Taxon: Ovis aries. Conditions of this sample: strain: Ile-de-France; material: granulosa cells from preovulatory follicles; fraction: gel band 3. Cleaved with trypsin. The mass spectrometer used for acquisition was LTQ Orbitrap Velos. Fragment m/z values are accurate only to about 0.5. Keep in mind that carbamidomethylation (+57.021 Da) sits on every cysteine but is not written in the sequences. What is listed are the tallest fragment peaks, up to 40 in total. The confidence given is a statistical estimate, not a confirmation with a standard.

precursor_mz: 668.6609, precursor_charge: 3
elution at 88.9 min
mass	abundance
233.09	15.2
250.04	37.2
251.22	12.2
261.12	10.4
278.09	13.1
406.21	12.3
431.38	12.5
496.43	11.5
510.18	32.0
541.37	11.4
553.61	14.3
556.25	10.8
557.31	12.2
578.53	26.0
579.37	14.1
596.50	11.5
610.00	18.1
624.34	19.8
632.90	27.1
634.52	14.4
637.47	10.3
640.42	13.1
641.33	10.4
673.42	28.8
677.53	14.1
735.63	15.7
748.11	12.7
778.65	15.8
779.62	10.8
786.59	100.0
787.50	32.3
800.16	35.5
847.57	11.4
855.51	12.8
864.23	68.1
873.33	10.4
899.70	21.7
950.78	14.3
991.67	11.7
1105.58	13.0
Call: none found